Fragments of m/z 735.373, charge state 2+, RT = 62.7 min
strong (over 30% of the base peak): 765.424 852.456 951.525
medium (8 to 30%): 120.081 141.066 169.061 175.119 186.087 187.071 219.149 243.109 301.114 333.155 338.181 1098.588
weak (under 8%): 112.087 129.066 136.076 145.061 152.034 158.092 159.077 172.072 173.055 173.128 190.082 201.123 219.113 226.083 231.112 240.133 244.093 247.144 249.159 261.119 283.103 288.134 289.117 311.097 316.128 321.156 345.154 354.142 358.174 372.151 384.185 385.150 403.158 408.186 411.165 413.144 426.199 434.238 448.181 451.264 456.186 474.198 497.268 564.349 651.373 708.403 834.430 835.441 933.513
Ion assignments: y1 +R at 175.119 | y2 +Y at 338.181 | y3 +L at 451.264 | y4 +I at 564.349 | y6 +GS at 708.403 | y7 +G at 765.424 | y8 +S at 852.456 | y9 +V at 951.525 | y10 +F at 1098.588 | b2 +AD at 187.071 | b3 +G at 244.093 | b4 +Q at 372.151 | y1-NH3 at 158.092 | y2-NH3 at 321.156 | y3-NH3 at 434.238 | y9-H2O at 933.513 | b2-H2O at 169.061 | b3-H2O at 226.083 | b4-H2O at 354.142 | a2 at 159.077 | SG internal at 145.061 | DG internal at 173.055 | SI-CO internal at 173.128 | GQ internal at 186.087 | SI internal at 201.123 | FV-CO internal at 219.149 | FV internal at 247.144 | DGQ internal at 301.114 | GQF internal at 333.155 | DGQF internal at 448.181 | imm(R-NH3) at 112.087 | imm(F) at 120.081 | imm(Y) at 136.076
Peptide call: ADGQFVSGGSILYR
Assignment confidence: 99%
Alternative assignments: n/a
PTMs: none
Chemical formula: C65H100N18O21
Cleavages seen: 11 of 13
Observed mass: 1468.731 Da
Order not shown by the fragments: A1-D2, G9-S10

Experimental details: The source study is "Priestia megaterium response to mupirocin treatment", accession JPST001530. Origin (species): Priestia megaterium NBRC 15308 = ATCC 14581. The sample: strain: NBRC 15308 (ATCC 14581). Proteins were proteolysed with trypsin. The peptides were measured on Q Exactive.